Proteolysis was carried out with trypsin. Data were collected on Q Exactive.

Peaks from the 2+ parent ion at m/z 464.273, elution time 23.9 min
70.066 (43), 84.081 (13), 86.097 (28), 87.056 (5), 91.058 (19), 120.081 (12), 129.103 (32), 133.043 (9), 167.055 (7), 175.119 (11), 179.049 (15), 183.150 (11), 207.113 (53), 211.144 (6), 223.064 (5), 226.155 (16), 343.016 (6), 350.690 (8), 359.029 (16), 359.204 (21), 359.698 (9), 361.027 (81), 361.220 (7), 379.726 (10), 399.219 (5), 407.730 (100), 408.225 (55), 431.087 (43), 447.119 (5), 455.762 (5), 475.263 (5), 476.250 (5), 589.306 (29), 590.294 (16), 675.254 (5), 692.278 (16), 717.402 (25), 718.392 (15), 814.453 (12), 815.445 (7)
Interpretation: LPKNNSVR
Match probability: 0.99
PTMs: none | Formula: C39H70N14O12 | Explained intensity: 42% | Backbone bonds with an ion: 6 of 7 | Neutral mass: 926.531 Da
Peaks accounted for:
70.07 imm(P)
84.08 imm(K-NH3)
86.10 imm(L/I)
87.06 imm(N)
175.12 y1
183.15 a2
211.14 b2
350.69 y6-NH3++
359.20 y6++
361.22 y3
399.22 y7-NH3++
407.73 y7++
455.76 prec-NH3++
475.26 y4
589.31 y5
717.40 y6
814.45 y7